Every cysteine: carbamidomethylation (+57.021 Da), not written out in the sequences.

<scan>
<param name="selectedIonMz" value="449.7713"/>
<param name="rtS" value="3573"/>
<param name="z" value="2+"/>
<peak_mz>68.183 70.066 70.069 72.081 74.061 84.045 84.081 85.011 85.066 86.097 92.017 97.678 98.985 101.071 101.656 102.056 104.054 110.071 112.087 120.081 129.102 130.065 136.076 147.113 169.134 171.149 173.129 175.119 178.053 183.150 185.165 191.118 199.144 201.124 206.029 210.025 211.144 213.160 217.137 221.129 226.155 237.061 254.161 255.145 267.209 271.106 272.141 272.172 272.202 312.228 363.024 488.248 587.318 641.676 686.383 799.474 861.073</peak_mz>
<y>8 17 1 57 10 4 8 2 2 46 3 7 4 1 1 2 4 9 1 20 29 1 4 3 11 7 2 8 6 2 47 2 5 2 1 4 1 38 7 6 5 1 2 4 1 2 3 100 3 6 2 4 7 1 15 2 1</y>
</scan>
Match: VLVVTDPR
Probability: 0.99
Next best: none close
Modified residues: none
Chemical formula: C40H71N11O12
Explained intensity: 68%
Bonds covered: 6 of 7
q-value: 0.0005
Measured neutral mass: 897.528 Da
Annotation:
70.066: Imm-P
72.081: Imm-V
74.061: Imm-T
86.097: Imm-L/I
112.087: Imm-R-NH3
171.149: int. VV-CO
173.129: int. VT-CO
175.119: y1
185.165: a2
199.144: int. VV
201.124: int. VT
213.160: b2
254.161: y2-H2O
255.145: y2-NH3
272.172: y2
312.228: b3
488.248: y4
587.318: y5
686.383: y6
799.474: y7

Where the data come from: The study covers Leishmania tarentolae and Trypanosoma cruzi cruzi. Proteins were digested with trypsin. Instrument: Q Exactive (fragmentation by HCD).